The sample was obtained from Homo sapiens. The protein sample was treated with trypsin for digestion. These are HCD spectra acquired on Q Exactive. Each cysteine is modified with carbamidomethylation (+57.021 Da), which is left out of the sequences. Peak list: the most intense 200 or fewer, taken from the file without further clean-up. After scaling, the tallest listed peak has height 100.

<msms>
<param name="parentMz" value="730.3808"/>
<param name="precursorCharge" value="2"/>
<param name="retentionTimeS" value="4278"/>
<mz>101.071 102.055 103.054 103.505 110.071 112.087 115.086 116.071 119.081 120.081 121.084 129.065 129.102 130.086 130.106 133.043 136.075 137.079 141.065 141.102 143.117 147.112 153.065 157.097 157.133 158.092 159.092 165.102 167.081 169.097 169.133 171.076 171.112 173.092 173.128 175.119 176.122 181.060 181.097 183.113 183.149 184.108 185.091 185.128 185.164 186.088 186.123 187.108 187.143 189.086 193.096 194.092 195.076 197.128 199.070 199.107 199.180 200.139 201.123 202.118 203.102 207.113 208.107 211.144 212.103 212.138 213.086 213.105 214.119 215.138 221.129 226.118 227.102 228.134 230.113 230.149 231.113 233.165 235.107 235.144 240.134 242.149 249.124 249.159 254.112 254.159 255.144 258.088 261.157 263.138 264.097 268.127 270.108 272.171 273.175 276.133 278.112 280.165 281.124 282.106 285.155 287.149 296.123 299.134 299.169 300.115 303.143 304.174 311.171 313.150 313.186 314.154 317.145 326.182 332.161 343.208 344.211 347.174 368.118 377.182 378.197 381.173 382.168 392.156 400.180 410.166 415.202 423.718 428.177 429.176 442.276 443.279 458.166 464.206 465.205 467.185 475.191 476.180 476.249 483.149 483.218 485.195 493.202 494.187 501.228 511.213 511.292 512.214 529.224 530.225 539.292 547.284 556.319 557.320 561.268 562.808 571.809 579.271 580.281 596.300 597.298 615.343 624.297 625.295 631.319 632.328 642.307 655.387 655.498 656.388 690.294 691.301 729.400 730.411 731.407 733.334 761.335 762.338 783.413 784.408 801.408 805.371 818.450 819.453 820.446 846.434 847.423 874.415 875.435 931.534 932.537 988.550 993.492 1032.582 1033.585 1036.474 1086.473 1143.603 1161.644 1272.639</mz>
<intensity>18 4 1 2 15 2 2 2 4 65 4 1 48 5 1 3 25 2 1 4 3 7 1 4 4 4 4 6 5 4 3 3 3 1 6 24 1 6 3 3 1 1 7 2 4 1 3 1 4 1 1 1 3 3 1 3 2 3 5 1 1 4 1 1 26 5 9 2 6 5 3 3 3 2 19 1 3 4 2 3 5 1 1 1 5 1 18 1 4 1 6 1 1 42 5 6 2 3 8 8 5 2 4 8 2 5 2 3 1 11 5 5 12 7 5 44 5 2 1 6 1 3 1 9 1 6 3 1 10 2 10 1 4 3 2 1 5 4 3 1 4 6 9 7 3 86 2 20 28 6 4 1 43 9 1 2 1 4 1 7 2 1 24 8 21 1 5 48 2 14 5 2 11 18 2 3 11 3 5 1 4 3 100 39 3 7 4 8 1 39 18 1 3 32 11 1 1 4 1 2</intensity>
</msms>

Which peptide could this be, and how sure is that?
[Gln->pyro-Glu]-QSTQTLYVNVAPR
ID confidence: 0.99

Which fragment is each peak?
y7 818.450; b5-H2O 511.213; y6 655.387; y3 343.208; y5 556.319; y2 272.171; y8 931.534; y7 isotope 819.453; y9 1032.582; b5 529.224; TQ-H2O internal 212.103; immonium Y 136.075; y1 175.119; b6-H2O 624.297; b5-H2O isotope 512.214; TQ internal 230.113; y8 isotope 932.537; immonium Q 101.071; y2-NH3 255.144; y6 isotope 656.388; STQ internal 317.145; y9 isotope 1033.585; b4 428.177; y4 442.276; y5 isotope 557.320; b3-H2O 282.106; b6-H2O isotope 625.295; STQ-H2O internal 299.134; y3-NH3 326.182; b4-H2O 410.166; VN internal 214.119; YVN internal 377.182; b2-H2O 181.060; b5 isotope 530.225; b3 300.115; b6 642.307; y2 isotope 273.175; y3 isotope 344.211; TL internal 215.138; VNV internal 313.186; NVA internal 285.155; y10-NH3 1143.603; AP-CO internal 141.102; y5-NH3 539.292; AP internal 169.097; TL-CO internal 187.143; y1-NH3 158.092; TL-H2O internal 197.128; VN-CO internal 186.123; VA-CO internal 143.117; YVNV internal 476.249; a2 171.076; a5 501.228; VA internal 171.112; YV-CO internal 235.144; b7 805.371; TQ-H2O internal isotope 213.105; immonium R-NH3 112.087; b4 isotope 429.176; immonium Y isotope 137.079; b2 199.070; TQ-CO internal 202.118; ST internal 189.086; YV internal 263.138; a4 400.180; y4 isotope 443.279; y2-H2O 254.159; y1 isotope 176.122

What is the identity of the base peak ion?
Peak m/z 818.450 -> y7: the last 7 residues (YVNVAPR), charge 1+.

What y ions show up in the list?
y1, y2, y3, y4, y5, y6, y7, y8 and y9.